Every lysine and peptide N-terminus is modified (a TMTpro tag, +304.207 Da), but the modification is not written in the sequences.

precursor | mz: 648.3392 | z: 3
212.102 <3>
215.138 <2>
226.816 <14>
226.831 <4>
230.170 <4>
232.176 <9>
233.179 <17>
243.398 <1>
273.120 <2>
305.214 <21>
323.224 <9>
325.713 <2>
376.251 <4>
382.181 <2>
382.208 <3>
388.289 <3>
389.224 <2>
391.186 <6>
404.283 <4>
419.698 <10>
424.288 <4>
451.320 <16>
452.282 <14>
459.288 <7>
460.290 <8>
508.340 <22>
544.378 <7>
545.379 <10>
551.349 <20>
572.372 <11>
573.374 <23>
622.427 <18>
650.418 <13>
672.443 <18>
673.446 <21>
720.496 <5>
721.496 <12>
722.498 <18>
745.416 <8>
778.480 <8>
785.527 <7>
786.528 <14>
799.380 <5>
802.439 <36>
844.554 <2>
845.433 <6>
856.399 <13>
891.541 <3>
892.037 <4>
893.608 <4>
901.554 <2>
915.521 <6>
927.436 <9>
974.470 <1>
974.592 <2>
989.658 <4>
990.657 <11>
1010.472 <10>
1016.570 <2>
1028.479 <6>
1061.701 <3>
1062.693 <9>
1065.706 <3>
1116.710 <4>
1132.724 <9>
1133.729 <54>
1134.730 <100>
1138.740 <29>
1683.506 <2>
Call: YDDTGATLGAAVTIDR
Match confidence: good
PTMs: only the fixed ones
Error: -0.5 ppm
Explained intensity: 16%
Bond coverage: 6 of 15
Protein match: Cell wall surface anchor family protein (Bd3182, Q6MIH5)
Species: Bdellovibrio bacteriovorus
Neutral mass: 1941.996 Da
Stretches of unproven order: Y1-T4, A10-R16
Annotated peaks: [(273.120, "y2-NH3"), (305.214, "whole tag"), (745.416, "y7"), (799.380, "b4"), (802.439, "y8"), (856.399, "b5"), (915.521, "y9"), (927.436, "b6"), (1010.472, "b7-H2O"), (1016.570, "y10"), (1028.479, "b7")]

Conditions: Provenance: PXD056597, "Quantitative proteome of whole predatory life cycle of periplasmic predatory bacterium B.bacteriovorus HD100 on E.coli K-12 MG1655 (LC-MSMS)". Species of origin: Bdellovibrio bacteriovorus HD100. Recorded for this sample: strain: HD100 and K-12 MG1655; material: cell pellet; genotype: wild type; medium: Ca/HEPES buffer. The sample was digested using trypsin. Measured on Orbitrap Fusion Lumos.